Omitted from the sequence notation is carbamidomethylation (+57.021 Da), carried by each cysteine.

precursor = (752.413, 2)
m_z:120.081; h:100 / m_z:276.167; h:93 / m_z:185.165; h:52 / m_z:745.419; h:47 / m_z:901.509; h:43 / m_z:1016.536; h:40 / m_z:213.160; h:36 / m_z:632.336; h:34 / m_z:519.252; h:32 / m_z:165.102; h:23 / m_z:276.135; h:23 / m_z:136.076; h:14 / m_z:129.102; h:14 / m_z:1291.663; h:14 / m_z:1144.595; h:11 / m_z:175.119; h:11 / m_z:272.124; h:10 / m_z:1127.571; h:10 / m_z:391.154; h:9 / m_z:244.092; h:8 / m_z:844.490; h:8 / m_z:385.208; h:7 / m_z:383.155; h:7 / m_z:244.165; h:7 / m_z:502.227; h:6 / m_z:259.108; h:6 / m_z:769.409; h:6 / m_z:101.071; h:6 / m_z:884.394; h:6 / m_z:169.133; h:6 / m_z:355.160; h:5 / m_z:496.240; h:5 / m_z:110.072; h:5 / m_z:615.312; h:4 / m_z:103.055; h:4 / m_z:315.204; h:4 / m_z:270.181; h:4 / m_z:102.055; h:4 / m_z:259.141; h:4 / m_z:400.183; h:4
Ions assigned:
ion	m/z
y1 +R	175.119
y2 +T	276.167
y5 +GAD	519.252
y6 +L	632.336
y7 +I	745.419
y8 +V	844.490
y9 +G	901.509
y10 +D	1016.536
y11 +Q	1144.595
y12 +F	1291.663
b2 +LV	213.160
y2-NH3	259.141
y5-NH3	502.227
y6-NH3	615.312
y11-NH3	1127.571
a2	185.165
internal QD	244.092
internal GVI	270.181
internal DGV	272.124
internal FQ	276.135
internal DGVI	385.208
internal QDGV	400.183
imm. Q	101.071
imm. F	120.081
Likeliest peptide: LVFQDGVILGADTR, near certain
Modifications: none
Monoisotopic mass: 1502.8093 Da
Matched intensity: 83%
Cleavages seen: 10 of 13
Observed mass: 1502.811 Da
Residues the ladder does not order: L1-V2, G10-D12

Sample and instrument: Sample source (organism): Homo sapiens. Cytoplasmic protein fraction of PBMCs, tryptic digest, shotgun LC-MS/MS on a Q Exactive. Fragmentation mode: HCD.